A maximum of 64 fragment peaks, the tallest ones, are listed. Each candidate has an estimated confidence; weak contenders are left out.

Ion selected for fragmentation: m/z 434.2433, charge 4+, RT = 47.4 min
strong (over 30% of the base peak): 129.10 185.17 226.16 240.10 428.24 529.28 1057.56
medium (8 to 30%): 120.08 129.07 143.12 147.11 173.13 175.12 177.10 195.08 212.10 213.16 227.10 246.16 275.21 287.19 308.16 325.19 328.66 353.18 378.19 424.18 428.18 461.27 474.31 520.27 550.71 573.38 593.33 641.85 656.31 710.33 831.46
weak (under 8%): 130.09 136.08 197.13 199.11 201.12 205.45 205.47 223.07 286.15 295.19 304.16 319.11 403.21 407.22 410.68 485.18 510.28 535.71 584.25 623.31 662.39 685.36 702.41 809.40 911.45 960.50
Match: [Glu->pyro-Glu]-EQIVPKPEEEVAQKK
Estimated confidence: 0.75
Close rivals: another sequence or form (0.25)
Observed mass: 1732.944 Da
Marked peaks:
129.10  y1-H2O
130.09  y1-NH3
147.11  y1
185.17  IV-CO internal
197.13  VP internal
199.11  PE-CO internal
212.10  a2
213.16  IV internal
223.07  b2-NH3
226.16  PK internal
227.10  PE internal
240.10  b2
275.21  y2
287.19  y5(2+)
325.19  a3
353.18  b3
407.22  y7-H2O(2+)
428.24  y11(3+)
461.27  y12(3+)
474.31  y4
520.27  y9-H2O(2+)
529.28  y9(2+)
573.38  y5
593.33  y10(2+)
641.85  y11(2+)
702.41  y6
710.33  PKPEEE internal
831.46  y7
960.50  y8
1057.56  y9

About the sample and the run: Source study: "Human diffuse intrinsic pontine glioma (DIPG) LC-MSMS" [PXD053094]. In terms of species, the sample is from Homo sapiens. Sample details: material: anti-Flag immunoprecipitate from whole-cell lysate; extract: Flag affinity pull-down, SDS-PAGE gel bands. The enzyme used for digestion was trypsin. The fragmentation method was HCD, and the measurements were made on Q Exactive HF.